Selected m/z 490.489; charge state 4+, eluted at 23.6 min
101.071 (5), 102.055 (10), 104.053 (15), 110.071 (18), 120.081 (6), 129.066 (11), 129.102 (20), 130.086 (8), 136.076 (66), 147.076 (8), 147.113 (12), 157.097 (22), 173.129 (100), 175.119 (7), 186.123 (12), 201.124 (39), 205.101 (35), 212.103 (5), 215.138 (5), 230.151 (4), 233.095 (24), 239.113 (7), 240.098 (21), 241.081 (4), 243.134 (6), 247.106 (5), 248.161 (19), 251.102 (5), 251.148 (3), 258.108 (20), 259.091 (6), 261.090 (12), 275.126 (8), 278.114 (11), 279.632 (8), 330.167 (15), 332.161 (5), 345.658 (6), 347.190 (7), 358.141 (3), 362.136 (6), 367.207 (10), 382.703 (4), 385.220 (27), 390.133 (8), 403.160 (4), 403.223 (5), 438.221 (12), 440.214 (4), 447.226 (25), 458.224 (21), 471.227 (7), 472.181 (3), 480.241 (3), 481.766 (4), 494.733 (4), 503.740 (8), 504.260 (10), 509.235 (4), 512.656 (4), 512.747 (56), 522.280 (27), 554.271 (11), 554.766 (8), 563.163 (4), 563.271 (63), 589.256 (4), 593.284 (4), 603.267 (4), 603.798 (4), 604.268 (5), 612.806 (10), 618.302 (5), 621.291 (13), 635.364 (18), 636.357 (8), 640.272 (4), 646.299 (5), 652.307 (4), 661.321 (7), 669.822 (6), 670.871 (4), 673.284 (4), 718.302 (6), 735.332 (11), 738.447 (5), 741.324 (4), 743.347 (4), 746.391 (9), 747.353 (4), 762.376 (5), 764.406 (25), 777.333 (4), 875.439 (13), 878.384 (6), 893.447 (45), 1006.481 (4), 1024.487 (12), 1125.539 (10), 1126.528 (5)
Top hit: SLEQYNVTMEEIHHTK, 0.99
Modifications: none | Monoisotopic mass: 1957.9204 Da | Bonds covered: 14 of 15 | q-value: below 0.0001 | Organism: Cellulophaga lytica | Order not shown by the fragments: S1-L2
Fragment matches: 101.071 immonium Q; 102.055 immonium E; 104.053 immonium M; 110.071 immonium H; 129.102 y1-H2O; 130.086 y1-NH3; 136.076 immonium Y; 147.113 y1; 173.129 a2; 201.124 b2; 205.101 int(TM-CO); 215.138 int(LE-CO); 230.151 y2-H2O; 233.095 int(TM); 239.113 int(HT); 240.098 int(EQ-H2O); 241.081 int(EE-H2O); 243.134 int(LE); 248.161 y2; 251.148 int(IH); 258.108 int(EQ); 259.091 int(EE); 261.090 int(ME); 275.126 int(HH); 278.114 int(YN); 330.167 b3; 362.136 int(TME); 367.207 y3-H2O; 382.703 y6²⁺; 385.220 y3; 390.133 int(MEE); 438.221 y7-H2O²⁺; 440.214 b4-H2O; 447.226 y7²⁺; 458.224 b4; 503.740 y8-H2O²⁺; 509.235 int(EEIH); 512.747 y8²⁺; 522.280 y4; 554.271 y9-H2O²⁺; 563.271 y9²⁺; 603.798 y10-H2O²⁺; 604.268 b5-NH3; 612.806 y10²⁺; 621.291 b5; 635.364 y5; 661.321 y11-NH3²⁺; 669.822 y11²⁺; 718.302 b6-NH3; 735.332 b6; 746.391 y6-H2O; 764.406 y6; 875.439 y7-H2O; 893.447 y7; 1006.481 y8-H2O; 1024.487 y8; 1125.539 y9

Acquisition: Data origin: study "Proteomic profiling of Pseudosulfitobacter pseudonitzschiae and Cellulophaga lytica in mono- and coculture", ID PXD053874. The study covers Cellulophaga lytica and Pseudosulfitobacter pseudonitzschiae. Recorded for this sample: material: cells from agar colonies; medium: RMAR agar (1.2% agar). Peptides were generated by digestion with trypsin. The fragmentation method was HCD, and the measurements were made on Orbitrap Exploris 480.